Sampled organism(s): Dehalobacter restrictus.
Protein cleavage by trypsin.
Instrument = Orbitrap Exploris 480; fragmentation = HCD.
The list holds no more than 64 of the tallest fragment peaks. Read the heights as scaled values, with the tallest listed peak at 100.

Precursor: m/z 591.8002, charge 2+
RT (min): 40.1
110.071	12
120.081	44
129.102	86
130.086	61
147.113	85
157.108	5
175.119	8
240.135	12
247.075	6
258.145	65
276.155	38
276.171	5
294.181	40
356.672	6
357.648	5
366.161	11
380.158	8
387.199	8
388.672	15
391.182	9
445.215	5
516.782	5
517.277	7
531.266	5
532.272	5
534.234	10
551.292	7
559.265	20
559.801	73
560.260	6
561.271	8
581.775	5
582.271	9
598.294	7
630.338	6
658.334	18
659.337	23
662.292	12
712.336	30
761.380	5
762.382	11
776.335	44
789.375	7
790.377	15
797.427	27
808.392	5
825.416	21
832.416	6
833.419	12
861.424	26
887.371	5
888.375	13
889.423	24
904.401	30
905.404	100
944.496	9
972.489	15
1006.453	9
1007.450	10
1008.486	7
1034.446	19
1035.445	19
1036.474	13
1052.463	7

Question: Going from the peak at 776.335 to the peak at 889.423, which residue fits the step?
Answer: Here the gap is 113.088, a match for leucine or isoleucine (L/I) with its residue mass of 113.084.

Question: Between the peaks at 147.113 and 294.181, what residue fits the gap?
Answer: The two peaks differ by 147.068; this matches phenylalanine (F), residue mass 147.068.

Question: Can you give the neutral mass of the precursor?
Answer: M = (m/z − 1.00728) × 2 = 1181.586 Da.

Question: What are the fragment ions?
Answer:
129.102 → y1-H2O
147.113 → y1
559.801 → precursor-CH4SO²⁺
130.086 → y1-NH3
120.081 → imm F
776.335 → b6
294.181 → y2
712.336 → b6-CH4SO
861.424 → a7
889.423 → b7
825.416 → b7-CH4SO
972.489 → b8-CH4SO
388.672 → b6²⁺
662.292 → b5
534.234 → b4
387.199 → b3
380.158 → b6-NH3²⁺
598.294 → b5-CH4SO
1008.486 → y8-H2O
445.215 → b7²⁺
276.171 → y2-H2O

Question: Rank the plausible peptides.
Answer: {"RTEM[Oxidation]QNIFK": "99%"}
Likely interfering peptide: RLC[Carbamidomethyl]EVMDEK (2+), giving y2 276.155, y3 391.182, b4 559.265, b5 658.334, b6 789.375, b7 904.401